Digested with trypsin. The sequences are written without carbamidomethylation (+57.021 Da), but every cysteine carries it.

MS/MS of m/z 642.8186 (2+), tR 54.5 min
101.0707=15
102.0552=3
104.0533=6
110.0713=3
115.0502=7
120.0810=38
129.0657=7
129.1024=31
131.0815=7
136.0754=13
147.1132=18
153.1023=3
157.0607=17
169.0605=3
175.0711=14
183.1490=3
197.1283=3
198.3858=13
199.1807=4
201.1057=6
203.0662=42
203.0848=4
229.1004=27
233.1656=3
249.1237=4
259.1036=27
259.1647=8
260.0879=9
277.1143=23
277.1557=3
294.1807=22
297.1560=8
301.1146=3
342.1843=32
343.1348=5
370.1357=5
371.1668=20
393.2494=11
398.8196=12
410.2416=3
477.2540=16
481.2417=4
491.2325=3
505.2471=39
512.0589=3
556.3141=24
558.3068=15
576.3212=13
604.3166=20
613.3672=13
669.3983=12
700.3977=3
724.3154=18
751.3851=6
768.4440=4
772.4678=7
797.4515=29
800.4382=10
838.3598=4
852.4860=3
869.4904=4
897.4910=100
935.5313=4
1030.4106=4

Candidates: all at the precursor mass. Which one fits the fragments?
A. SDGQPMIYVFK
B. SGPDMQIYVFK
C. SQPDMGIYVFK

A, that is, SDGQPMIYVFK. Matched b and y ion counts: 9 for A, 6 for B and 5 for C.

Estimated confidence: very strong
Labelled peaks: [(147.1132, "y1"), (294.1807, "y2"), (393.2494, "y3"), (556.3141, "y4"), (669.3983, "y5"), (800.4382, "y6"), (897.4910, "y7"), (203.0662, "b2"), (260.0879, "b3"), (129.1024, "y1-H2O"), (277.1557, "y2-NH3"), (370.1357, "b4-H2O"), (175.0711, "a2"), (301.1146, "internal DGQ"), (342.1843, "internal PMI"), (505.2471, "internal PMIY"), (604.3166, "internal PMIYV"), (751.3851, "internal PMIYVF"), (101.0707, "Q immonium"), (104.0533, "M immonium"), (120.0810, "F immonium"), (136.0754, "Y immonium")]
Apparently also in the isolation window: KQGMLPLTFANPSDYDK, 3+, precursor 642.32. Ions: b5 558.3068, y6 724.3154, b7 768.4440, y7 838.3598, b8 869.4904